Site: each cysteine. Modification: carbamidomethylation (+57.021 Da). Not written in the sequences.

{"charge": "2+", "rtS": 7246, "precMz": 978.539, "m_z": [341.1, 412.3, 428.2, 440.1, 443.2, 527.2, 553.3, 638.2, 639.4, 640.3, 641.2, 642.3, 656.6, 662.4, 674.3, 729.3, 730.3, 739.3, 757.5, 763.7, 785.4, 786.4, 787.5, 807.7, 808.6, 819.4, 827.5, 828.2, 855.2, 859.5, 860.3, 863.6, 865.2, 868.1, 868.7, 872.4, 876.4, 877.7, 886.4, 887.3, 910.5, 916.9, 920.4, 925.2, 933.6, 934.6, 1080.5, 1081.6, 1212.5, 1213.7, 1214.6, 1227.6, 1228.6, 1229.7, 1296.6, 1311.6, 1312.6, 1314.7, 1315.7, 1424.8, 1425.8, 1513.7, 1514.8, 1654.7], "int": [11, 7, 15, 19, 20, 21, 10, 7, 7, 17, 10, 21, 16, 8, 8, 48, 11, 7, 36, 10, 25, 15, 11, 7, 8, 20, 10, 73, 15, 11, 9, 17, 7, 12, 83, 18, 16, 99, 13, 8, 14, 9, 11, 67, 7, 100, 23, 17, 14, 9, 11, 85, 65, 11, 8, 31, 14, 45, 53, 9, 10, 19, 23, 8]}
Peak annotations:
ion	m/z
y6	642.3
y7 +S	729.3
y8 +F	876.4
y14	1513.7
y14^2	757.5
y15^2 +T	807.7
b4	443.2
b8	910.5
b10 +GL	1080.5
b11 +F	1227.6
b12 +S	1314.7
b15 +PNE	1654.7
b15^2	828.2
b16^2 +V	877.7
y5-18	527.2
b12-18	1296.6
y7 isotope	730.3
b10 isotope	1081.6
b11 isotope	1228.6
Peptide matches:
- DLLTPIKEGLFSPNEVIA | 0.99
Mods: none; Calculated mass: 1955.0615 Da; Backbone bonds with an ion: 8 of 17; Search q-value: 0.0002; Taxon: Schizosaccharomyces pombe; Neutral mass: 1955.063 Da

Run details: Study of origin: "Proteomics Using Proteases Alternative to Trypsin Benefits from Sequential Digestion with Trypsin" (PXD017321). The sample originates from Schizosaccharomyces pombe OY26. The sample: strain: oy26; material: whole cell lysate; extract: in-gel digest with AspN. Proteolysis was carried out with Asp-N. For these measurements the instrument was LTQ Orbitrap Elite and fragmentation was done by CID. Fragments were measured at unit resolution, so match them within 0.5 m/z.